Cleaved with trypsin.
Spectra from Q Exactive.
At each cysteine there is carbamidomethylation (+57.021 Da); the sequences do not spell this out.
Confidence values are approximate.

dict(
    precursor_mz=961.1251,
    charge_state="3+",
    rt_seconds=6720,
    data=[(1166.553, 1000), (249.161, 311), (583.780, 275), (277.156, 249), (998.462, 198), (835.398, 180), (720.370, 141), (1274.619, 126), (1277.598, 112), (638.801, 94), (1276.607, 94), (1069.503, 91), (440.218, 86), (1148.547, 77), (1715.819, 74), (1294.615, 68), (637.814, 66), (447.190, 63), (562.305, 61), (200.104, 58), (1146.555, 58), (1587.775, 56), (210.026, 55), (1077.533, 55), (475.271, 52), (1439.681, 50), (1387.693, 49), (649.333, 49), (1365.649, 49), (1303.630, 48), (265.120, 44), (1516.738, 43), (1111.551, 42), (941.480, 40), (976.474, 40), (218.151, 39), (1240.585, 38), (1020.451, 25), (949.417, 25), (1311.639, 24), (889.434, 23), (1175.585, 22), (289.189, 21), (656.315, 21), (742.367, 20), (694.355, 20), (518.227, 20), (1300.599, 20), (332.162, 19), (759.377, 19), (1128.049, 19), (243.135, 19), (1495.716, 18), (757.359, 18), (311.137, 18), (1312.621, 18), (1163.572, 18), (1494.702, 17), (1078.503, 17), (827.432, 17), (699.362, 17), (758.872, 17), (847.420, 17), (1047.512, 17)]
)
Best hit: YLYTSFNKEQLEAQPAYDASSWAAK - secure, 99%
PTMs: none; Formula: C132H189N31O42; Precursor mass error: -2.5 ppm; Explained intensity: 83%; Neutral mass: 2880.353 Da; Order not fixed by the main ion series: Y1-L2, T4-E9, A24-K25
Matched peaks: 218.15 is y2; 289.19 is y3; 475.27 is y4; 562.31 is y5; 649.33 is y6; 720.37 is y7; 835.40 is y8; 998.46 is y9; 1069.50 is y10; 1166.55 is y11; 583.78 is y11++; 1294.62 is y12; 1365.65 is y13; 1494.70 is y14; 277.16 is b2; 440.22 is b3; 1146.56 is b9; 1274.62 is b10; 637.81 is b10++; 1387.69 is b11; 694.36 is b11++; 1516.74 is b12; 758.87 is b12++; 1587.78 is b13; 1715.82 is b14; 1148.55 is y11-H2O; 1276.61 is y12-H2O; 638.80 is y12-H2O++; 757.36 is b6-H2O; 249.16 is a2; 200.10 is int(AQ); 243.14 is int(LE); 265.12 is int(YT); 332.16 is int(PAY); 447.19 is int(PAYD); 518.23 is int(PAYDA); 759.38 is b12++ isotope; 1495.72 is y14 isotope